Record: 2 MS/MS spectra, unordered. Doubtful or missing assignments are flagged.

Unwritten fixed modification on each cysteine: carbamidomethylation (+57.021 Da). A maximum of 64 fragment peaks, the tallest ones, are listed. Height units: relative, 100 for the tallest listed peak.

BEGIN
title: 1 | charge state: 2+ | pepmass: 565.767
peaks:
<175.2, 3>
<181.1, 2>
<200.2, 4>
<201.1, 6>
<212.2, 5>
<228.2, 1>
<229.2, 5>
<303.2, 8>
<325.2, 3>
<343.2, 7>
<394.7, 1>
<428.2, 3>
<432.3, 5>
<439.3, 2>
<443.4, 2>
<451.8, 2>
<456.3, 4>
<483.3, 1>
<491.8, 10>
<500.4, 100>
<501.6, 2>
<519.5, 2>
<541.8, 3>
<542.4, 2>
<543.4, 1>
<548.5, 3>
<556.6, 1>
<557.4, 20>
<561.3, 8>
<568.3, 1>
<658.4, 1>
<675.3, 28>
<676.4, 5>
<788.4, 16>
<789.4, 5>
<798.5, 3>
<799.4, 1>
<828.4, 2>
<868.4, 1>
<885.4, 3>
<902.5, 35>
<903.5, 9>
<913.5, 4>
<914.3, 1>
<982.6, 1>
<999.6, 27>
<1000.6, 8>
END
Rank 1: EVGGLY[Phospho]VASR
Reliability: high, 98%
Precursor neutral mass: 1129.519 Da
Assignments: 175.2 -> y1, 201.1 -> a2, 229.2 -> b2, 325.2 -> b4-H2O, 343.2 -> b4, 428.2 -> a5, 432.3 -> y4, 451.8 -> y8++, 456.3 -> b5, 675.3 -> y5, 676.4 -> y5 M+1, 788.4 -> y6, 789.4 -> y6 M+1, 798.5 -> b7, 799.4 -> b7 M+1, 828.4 -> y7-NH3, 885.4 -> y8-NH3, 902.5 -> y8, 903.5 -> y8 M+1

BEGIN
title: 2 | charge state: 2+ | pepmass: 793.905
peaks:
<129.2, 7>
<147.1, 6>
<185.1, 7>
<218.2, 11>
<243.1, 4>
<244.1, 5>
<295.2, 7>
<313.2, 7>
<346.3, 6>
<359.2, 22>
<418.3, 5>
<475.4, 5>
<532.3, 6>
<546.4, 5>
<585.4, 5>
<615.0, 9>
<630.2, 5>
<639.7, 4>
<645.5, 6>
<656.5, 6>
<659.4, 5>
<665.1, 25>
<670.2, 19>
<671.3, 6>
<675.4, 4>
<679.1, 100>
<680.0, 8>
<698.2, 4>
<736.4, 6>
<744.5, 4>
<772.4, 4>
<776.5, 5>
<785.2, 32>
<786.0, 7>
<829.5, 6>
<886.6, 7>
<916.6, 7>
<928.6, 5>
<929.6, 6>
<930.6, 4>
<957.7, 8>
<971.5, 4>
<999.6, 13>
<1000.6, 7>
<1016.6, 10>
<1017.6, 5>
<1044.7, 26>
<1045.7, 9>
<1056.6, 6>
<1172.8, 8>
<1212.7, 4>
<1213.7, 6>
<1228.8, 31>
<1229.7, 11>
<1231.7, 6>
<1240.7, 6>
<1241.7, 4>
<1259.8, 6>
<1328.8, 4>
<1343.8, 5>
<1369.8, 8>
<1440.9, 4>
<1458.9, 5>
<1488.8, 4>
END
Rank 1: QTKGVGASGS[Phospho]FRLAK
Reliability: low, 50%
Lower-ranked matches: QTKGVGAS[Phospho]GSFRLAK (very low, 25%); AGMPGSSGLGSPLGRSR (very low, 5%)
Precursor neutral mass: 1585.795 Da
Assignments, assuming the first: 129.2 -> y1-H2O, 147.1 -> y1, 218.2 -> y2, 785.2 -> p-H2O++, 928.6 -> y8-NH3, 999.6 -> y9-NH3, 1000.6 -> y9-NH3 M+1, 1016.6 -> y9, 1017.6 -> y9 M+1, 1056.6 -> y10-NH3, 1172.8 -> y11, 1212.7 -> y12-NH3, 1228.8 -> a12, 1229.7 -> y12, 1259.8 -> y13-H3PO4, 1369.8 -> b13, 1458.9 -> y14

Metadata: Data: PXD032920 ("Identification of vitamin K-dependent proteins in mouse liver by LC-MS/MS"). The analysed material came from Mus musculus. Experimental condition: material: liver; time: postnatal day 5; extract: anti-Gla immunoprecipitation, on-bead trypsin digest. Instrument: Orbitrap Fusion. Low-resolution MS/MS; allow 0.5 m/z on fragment masses.